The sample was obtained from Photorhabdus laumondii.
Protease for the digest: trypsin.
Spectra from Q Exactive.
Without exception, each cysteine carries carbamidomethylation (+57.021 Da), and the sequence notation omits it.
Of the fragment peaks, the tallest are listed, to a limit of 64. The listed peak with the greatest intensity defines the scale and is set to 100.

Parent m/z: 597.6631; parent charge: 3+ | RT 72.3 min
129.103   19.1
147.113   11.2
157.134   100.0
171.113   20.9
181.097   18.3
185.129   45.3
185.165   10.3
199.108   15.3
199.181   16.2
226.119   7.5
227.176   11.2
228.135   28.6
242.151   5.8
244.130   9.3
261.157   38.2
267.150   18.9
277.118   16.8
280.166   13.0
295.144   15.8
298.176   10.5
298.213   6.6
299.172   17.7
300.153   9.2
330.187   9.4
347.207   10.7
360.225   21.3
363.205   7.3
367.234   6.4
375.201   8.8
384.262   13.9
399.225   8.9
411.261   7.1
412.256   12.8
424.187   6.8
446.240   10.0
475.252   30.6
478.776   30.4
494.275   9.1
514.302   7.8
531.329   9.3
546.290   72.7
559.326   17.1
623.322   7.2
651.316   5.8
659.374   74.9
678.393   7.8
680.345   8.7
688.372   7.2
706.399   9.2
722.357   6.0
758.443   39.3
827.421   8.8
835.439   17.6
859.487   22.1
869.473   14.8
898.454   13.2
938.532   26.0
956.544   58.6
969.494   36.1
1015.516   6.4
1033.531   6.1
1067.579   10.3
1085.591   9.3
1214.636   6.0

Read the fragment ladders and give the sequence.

For precursor m/z 597.6631 and charge 3+: neutral mass 1789.967 Da.

y ions: C-terminus first, starting mass water plus a proton (19.018):
y1 147.113: +128.095 = K
y2 261.157: +114.044 = N
y3 360.225: +99.068 = V
y4 475.252: +115.027 = D
y5 546.290: +71.038 = A
y6 659.374: +113.084 = L/I
y7 758.443: +99.069 = V
y8 859.487: +101.044 = T
y9 956.544: +97.057 = P
y10 1085.591: +129.047 = E
Final y -> MH+: 705.38 = an unassigned stretch

Reading from the N-terminal end, the b series starts at a proton (1.007):
b2 185.129: +184.122 = perhaps A + L/I (order unknown)
b3 242.151: +57.022 = G
b4 299.172: +57.021 = G
b5 412.256: +113.084 = L/I
b6 559.326: +147.070 = F
b7 706.399: +147.073 = F
b8 835.439: +129.040 = E
b10 1033.531: +198.092 = perhaps P + T (order unknown)

Reading, N- to C-terminus: <184.122>GGLFFEPTVLADVNK (unresolved stretches are given as masses). Any L could be I.

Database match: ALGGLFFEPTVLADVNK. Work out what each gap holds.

- AL: calculated 184.121, observed 184.122
Whole peptide: calculated 1789.961 Da, measured 1789.967.

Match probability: 0.99
Identified fragments: y1-H2O+ at 129.103 | y1+ at 147.113 | a2+ at 157.134 | LG internal at 171.113 | PT-H2O internal at 181.097 | b2+ at 185.129 | PT internal at 199.108 | LGG internal at 228.135 | b3+ at 242.151 | y2-NH3+ at 244.130 | y2+ at 261.157 | FF-CO internal at 267.150 | FE internal at 277.118 | PTV-H2O internal at 280.166 | FF internal at 295.144 | PTV internal at 298.176 | b4+ at 299.172 | LAD internal at 300.153 | y6++ at 330.187 | y3+ at 360.225 | GGLF internal at 375.201 | a5+ at 384.262 | VLAD internal at 399.225 | PTVL internal at 411.261 | b5+ at 412.256 | FFE internal at 424.187 | y4+ at 475.252 | y9++ at 478.776 | a6+ at 531.329 | y5+ at 546.290 | b6+ at 559.326 | y6+ at 659.374 | a7+ at 678.393 | b7+ at 706.399 | y7+ at 758.443 | b8+ at 835.439 | y8+ at 859.487 | y9-H2O+ at 938.532 | y9+ at 956.544 | b10+ at 1033.531 | y10-H2O+ at 1067.579 | y10+ at 1085.591 | y11-H2O+ at 1214.636